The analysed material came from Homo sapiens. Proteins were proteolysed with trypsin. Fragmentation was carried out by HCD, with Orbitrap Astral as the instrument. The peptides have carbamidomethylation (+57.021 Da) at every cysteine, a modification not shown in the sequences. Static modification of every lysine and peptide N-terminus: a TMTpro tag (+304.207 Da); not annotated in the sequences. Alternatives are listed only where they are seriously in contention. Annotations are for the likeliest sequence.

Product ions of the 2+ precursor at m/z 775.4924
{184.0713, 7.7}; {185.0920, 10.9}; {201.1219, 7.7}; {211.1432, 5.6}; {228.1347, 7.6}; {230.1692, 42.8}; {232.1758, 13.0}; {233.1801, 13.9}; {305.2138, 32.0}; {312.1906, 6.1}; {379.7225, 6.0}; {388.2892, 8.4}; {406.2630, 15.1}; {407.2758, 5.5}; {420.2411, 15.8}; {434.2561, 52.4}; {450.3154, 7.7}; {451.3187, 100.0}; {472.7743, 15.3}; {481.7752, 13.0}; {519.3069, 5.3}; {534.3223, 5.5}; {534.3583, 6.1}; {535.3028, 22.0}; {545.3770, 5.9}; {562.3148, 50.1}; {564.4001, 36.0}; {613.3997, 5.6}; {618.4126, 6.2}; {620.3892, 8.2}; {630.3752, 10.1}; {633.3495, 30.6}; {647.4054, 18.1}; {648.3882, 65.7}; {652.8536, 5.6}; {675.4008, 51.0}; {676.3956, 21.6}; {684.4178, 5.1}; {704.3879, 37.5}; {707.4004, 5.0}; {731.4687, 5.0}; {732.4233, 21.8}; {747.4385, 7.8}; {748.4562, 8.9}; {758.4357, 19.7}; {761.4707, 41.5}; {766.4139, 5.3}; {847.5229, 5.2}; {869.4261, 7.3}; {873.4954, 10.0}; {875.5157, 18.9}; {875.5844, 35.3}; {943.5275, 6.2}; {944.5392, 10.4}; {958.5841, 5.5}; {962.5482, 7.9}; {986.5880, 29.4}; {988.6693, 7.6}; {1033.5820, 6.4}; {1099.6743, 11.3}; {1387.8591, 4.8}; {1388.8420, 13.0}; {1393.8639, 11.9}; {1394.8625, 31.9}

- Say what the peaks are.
  451.3187,y1
564.4001,y2
875.5844,y5
988.6693,y6
434.2561,b1
562.3148,b2
675.4008,b3
873.4954,b5
986.5880,b6
1099.6743,b7
758.4357,b4-H2O
406.2630,a1
534.3223,a2
647.4054,a3
958.5841,a6
312.1906,internal-LTP
305.2138,tag ion

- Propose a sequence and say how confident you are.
  EQLTPLIK - 99%

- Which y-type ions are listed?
  y1, y2, y5 and y6.